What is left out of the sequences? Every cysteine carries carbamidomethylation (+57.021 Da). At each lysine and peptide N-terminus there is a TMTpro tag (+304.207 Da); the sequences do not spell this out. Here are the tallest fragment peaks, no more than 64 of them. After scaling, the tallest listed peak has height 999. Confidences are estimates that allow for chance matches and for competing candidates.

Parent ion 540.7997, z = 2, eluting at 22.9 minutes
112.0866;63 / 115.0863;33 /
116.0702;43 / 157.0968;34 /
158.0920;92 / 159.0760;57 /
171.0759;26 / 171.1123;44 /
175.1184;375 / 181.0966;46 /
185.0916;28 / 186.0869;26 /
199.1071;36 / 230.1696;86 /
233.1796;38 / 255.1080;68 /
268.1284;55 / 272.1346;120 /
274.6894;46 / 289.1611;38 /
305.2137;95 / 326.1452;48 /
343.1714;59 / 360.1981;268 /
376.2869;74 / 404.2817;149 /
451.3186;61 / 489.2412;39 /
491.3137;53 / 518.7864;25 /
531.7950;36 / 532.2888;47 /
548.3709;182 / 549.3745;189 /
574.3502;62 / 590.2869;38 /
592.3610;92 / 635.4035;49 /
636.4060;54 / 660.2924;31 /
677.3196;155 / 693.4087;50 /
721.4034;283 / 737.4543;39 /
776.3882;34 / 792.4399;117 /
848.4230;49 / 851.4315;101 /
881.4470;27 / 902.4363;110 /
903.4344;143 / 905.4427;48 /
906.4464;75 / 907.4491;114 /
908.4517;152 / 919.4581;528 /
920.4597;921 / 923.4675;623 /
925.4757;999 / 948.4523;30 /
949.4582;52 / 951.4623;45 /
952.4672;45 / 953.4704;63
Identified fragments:
175.1184	y1 +R
289.1611	y2 +N
360.1981	y3 +A
489.2412	y4 +E
590.2869	y5 +T
677.3196	y6 +S
404.2817	b1 +V
491.3137	b2 +S
592.3610	b3 +T
721.4034	b4 +E
792.4399	b5 +A
158.0920	y1-NH3
272.1346	y2-NH3
343.1714	y3-NH3
660.2924	y6-NH3
574.3502	b3-H2O
376.2869	a1
693.4087	a4
531.7950	parent-H2O^2
532.2888	parent-NH3^2
112.0866	immonium R-NH3
305.2137	tag ion
Shortlist:
1. VSTEANR, probability 99%
Chemical formula: C38[13C]7H78N12[15N]2O16
Mass error: -4.4 ppm
Matched intensity: 30%
Bonds covered: 6 of 6
Protein: Protein XRP2 (RP2, O75695)
Protein's organism: Homo sapiens
Order not shown by the fragments: none

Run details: Origin (species): Homo sapiens. enzyme=trypsin. Recorded with HCD fragmentation (instrument: Orbitrap Exploris 480).